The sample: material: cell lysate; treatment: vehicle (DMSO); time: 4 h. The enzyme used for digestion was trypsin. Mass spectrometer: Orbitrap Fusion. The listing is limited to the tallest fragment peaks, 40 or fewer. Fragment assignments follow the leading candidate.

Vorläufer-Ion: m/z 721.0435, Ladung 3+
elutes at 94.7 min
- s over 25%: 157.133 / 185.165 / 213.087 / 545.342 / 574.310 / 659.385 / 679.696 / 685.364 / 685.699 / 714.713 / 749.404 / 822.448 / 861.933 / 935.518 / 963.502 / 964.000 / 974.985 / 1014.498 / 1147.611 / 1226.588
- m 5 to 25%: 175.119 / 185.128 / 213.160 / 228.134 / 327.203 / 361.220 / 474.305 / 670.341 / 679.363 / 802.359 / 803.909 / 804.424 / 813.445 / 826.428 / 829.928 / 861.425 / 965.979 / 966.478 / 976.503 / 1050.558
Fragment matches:
internal AI-CO	157.13
y1	175.12
internal AI	185.13
a2	185.17
internal PD	213.09
b2	213.16
internal IN	228.13
b3	327.20
y2	361.22
y3	474.31
y4	545.34
y9^2	574.31
y5	659.39
b12^2	670.34
y13^2	803.91
y6	822.45
y14^2	861.43
y14^2 13C	861.93
y16-H2O^2	965.98
y16-NH3^2	966.48
y16^2	974.99
y8	1050.56
y9	1147.61
b11	1226.59
Candidate: VINLDKDSEPDIYNAIK[Carboxymethyl]R
Assignment confidence: fair